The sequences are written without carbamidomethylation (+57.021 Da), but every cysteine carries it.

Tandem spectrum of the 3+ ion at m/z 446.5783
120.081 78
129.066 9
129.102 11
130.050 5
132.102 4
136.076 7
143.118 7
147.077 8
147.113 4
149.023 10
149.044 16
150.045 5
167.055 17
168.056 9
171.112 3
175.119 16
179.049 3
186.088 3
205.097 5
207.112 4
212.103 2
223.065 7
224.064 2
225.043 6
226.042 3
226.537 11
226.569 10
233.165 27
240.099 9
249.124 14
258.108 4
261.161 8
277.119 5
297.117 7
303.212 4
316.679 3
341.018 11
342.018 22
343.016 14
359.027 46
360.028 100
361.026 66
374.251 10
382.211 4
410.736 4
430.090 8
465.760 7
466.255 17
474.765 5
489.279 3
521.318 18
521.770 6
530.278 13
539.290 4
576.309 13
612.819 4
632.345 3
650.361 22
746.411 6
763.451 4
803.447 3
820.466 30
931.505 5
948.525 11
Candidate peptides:
#1 LFEQGLEFAKR [99%]
Chemical formula: C62H96N16O17
Precursor error: -0.6 ppm
Bond coverage: 10 of 10
Protein: Isoaspartyl dipeptidase (CBS1_05680, A0ABX5QS25)
Residues: 231-241
Interpreted peaks: 175.12: y1, 303.21: y2, 374.25: y3, 521.32: y4, 650.36: y5, 763.45: y6, 820.47: y7, 410.74: y7²⁺, 948.53: y8, 474.77: y8²⁺, 539.29: y9²⁺, 612.82: y10²⁺, 261.16: b2, 632.35: y5-H2O, 316.68: y5-H2O²⁺, 746.41: y6-NH3, 803.45: y7-NH3, 931.51: y8-NH3, 465.76: y8-H2O²⁺, 466.26: y8-NH3²⁺, 530.28: y9-H2O²⁺, 233.17: a2, 120.08: imm. F

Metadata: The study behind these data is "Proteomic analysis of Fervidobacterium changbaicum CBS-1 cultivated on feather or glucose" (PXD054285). This sample is of Fervidobacterium changbaicum origin. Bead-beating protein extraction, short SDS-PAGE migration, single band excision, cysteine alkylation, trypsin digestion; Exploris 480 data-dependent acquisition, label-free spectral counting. Experimental condition: strain: CBS-1; genome: CP026721. The protease here was trypsin. Spectrometer: Orbitrap Exploris 480.